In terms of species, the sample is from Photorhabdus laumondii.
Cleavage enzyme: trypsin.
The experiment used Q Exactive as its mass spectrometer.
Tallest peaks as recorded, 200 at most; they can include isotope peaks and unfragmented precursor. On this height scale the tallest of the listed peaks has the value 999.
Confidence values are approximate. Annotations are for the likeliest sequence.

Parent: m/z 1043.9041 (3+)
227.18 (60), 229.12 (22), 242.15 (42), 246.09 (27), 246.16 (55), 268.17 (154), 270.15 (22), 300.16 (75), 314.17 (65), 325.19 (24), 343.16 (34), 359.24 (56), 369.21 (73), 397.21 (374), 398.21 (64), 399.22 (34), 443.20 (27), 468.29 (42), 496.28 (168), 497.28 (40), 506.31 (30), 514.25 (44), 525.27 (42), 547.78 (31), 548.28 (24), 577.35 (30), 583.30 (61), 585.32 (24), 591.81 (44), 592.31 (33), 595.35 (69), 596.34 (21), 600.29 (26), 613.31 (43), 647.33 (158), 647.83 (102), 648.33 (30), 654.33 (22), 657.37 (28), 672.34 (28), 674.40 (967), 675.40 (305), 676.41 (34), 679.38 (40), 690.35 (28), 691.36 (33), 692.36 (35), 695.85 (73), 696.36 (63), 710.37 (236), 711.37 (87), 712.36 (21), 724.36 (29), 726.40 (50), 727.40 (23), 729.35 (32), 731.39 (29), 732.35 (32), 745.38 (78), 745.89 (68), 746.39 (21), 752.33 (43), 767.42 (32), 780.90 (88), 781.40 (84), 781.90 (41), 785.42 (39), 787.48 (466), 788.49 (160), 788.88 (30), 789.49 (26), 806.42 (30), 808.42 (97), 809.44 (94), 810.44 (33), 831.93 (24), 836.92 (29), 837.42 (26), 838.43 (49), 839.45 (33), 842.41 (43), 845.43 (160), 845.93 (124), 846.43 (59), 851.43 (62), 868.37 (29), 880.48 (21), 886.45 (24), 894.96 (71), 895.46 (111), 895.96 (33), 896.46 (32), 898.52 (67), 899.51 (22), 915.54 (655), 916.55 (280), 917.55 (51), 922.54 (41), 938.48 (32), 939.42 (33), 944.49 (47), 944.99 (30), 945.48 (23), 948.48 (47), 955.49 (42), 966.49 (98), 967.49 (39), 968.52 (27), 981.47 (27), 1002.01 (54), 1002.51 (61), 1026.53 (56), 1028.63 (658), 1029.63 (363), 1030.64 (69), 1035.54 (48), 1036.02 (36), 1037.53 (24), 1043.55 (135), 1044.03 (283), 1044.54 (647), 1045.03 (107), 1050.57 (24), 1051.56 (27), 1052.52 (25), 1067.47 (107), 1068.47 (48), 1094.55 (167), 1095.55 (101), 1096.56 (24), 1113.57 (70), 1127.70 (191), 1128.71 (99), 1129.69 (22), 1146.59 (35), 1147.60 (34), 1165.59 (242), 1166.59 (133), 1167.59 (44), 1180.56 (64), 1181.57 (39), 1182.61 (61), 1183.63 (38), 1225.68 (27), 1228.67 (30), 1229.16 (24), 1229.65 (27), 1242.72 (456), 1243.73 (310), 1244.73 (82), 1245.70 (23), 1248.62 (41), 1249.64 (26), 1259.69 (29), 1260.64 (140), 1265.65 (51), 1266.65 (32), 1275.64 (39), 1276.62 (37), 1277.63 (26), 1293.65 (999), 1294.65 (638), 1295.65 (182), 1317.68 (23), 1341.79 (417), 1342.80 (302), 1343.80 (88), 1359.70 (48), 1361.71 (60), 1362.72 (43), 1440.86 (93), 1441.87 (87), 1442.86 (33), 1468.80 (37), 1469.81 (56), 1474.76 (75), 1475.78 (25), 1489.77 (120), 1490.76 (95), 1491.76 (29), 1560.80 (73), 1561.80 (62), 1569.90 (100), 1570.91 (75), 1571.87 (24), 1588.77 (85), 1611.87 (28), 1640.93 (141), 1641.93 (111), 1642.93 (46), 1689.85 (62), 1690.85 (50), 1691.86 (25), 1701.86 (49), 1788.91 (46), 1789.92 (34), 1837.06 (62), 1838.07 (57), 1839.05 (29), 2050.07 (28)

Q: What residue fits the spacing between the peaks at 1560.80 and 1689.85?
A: Gap: 129.05 | Match: glutamate (E) | Residue mass: 129.04

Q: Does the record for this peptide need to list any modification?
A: The answer is no.

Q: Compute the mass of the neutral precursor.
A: Result 3128.690 Da; calc: (m/z − 1.00728) × 3.

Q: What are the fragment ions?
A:
m/z 246.16: y2
m/z 359.24: y3
m/z 506.31: y4
m/z 577.35: y5
m/z 674.40: y6
m/z 787.48: y7
m/z 915.54: y8
m/z 1028.63: y9
m/z 1127.70: y10
m/z 1242.72: y11
m/z 1341.79: y12
m/z 1440.86: y13
m/z 1569.90: y14
m/z 1640.93: y15
m/z 1837.06: y17
m/z 968.52: y27^3
m/z 227.18: b2
m/z 679.38: b6
m/z 808.42: b7
m/z 895.46: b8
m/z 966.49: b9
m/z 1094.55: b10
m/z 547.78: b10^2
m/z 1165.59: b11
m/z 583.30: b11^2
m/z 1293.65: b12
m/z 647.33: b12^2
m/z 695.85: b13^2
m/z 1489.77: b14
m/z 745.38: b14^2
m/z 1560.80: b15
m/z 780.90: b15^2
m/z 1689.85: b16
m/z 845.43: b16^2
m/z 1788.91: b17
m/z 894.96: b17^2
m/z 944.49: b18^2
m/z 1002.01: b19^2
m/z 1228.67: b23^2
m/z 657.37: y6-NH3
m/z 898.52: y8-NH3
m/z 948.48: b9-H2O
m/z 1275.64: b12-H2O
m/z 1276.62: b12-NH3
m/z 836.92: b16-NH3^2
m/z 886.45: b17-NH3^2
m/z 1265.65: a12
m/z 229.12: int(EV)
m/z 242.15: int(IQ)
m/z 268.17: int(PVA)
m/z 300.16: int(VAE)
m/z 314.17: int(VVD)
m/z 325.19: int(QPV)
m/z 397.21: int(PVAE)
m/z 399.22: int(VAEV)
m/z 496.28: int(PVAEV)
m/z 595.35: int(PVAEVV)
m/z 398.21: int(PVAE) 13C
m/z 497.28: int(PVAEV) 13C
m/z 548.28: b10^2 13C
m/z 596.34: int(PVAEVV) 13C
m/z 647.83: b12^2 13C
m/z 648.33: b12^2 13C2
m/z 675.40: y6 13C
m/z 676.41: y6 13C2
m/z 696.36: b13^2 13C
m/z 745.89: b14^2 13C
m/z 746.39: b14^2 13C2
m/z 781.40: b15^2 13C
m/z 781.90: b15^2 13C2
m/z 788.49: y7 13C
m/z 789.49: y7 13C2
m/z 809.44: b7 13C
m/z 810.44: b7 13C2
m/z 837.42: b16-NH3^2 13C
m/z 845.93: b16^2 13C
m/z 846.43: b16^2 13C2
m/z 896.46: b8 13C
m/z 899.51: y8-NH3 13C
m/z 916.55: y8 13C
m/z 917.55: y8 13C2
m/z 944.99: b18^2 13C
m/z 967.49: b9 13C
m/z 1002.51: b19^2 13C
m/z 1029.63: y9 13C
m/z 1030.64: y9 13C2
m/z 1095.55: b10 13C
m/z 1096.56: b10 13C2
m/z 1128.71: y10 13C
m/z 1129.69: y10 13C2
m/z 1166.59: b11 13C
m/z 1167.59: b11 13C2
m/z 1229.16: b23^2 13C
m/z 1229.65: b23^2 13C2
m/z 1243.73: y11 13C
m/z 1244.73: y11 13C2
m/z 1266.65: a12 13C
m/z 1277.63: b12-NH3 13C
m/z 1294.65: b12 13C
m/z 1295.65: b12 13C2
m/z 1342.80: y12 13C
m/z 1343.80: y12 13C2
m/z 1441.87: y13 13C
m/z 1442.86: y13 13C2
m/z 1490.76: b14 13C
m/z 1491.76: b14 13C2
m/z 1561.80: b15 13C
m/z 1570.91: y14 13C
m/z 1641.93: y15 13C
m/z 1642.93: y15 13C2
m/z 1690.85: b16 13C
m/z 1691.86: b16 13C2
m/z 1789.92: b17 13C
m/z 1838.07: y17 13C
m/z 1839.05: y17 13C2

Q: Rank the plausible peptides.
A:
#1 IITDVHESAQAQPVAEVVDVIQLPAFLAR	99%